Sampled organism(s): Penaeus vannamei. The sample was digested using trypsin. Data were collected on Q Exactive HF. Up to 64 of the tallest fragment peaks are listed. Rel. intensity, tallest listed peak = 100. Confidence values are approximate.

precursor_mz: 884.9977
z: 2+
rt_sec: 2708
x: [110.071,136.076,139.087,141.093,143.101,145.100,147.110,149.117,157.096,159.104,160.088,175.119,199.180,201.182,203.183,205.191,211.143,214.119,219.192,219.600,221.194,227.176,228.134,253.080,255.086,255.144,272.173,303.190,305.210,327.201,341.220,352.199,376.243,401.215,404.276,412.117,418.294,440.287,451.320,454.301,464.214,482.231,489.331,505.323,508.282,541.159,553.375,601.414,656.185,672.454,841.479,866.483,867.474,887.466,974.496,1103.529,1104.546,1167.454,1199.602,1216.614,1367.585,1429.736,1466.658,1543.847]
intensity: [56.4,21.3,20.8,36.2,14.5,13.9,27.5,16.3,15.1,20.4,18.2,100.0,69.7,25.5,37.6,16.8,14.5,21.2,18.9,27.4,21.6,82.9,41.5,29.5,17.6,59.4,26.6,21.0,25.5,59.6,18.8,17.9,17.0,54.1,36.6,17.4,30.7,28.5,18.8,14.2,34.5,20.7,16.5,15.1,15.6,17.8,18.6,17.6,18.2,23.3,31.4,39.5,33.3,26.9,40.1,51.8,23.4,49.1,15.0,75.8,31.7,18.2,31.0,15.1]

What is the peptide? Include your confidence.
IIINVIESGSQTLPER (prob. 99%)

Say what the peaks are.
175.119 [y1]; 199.180 [a2]; 227.176 [b2]; 327.201 [int(INV)]; 341.220 [int(IIN)]; 401.215 [y3]; 440.287 [int(IINV)]; 454.301 [b4]; 553.375 [b5]; 887.466 [y8]; 974.496 [y9]; 1103.529 [y10]; 1199.602 [y11-NH3]; 1216.614 [y11]; 1429.736 [y13]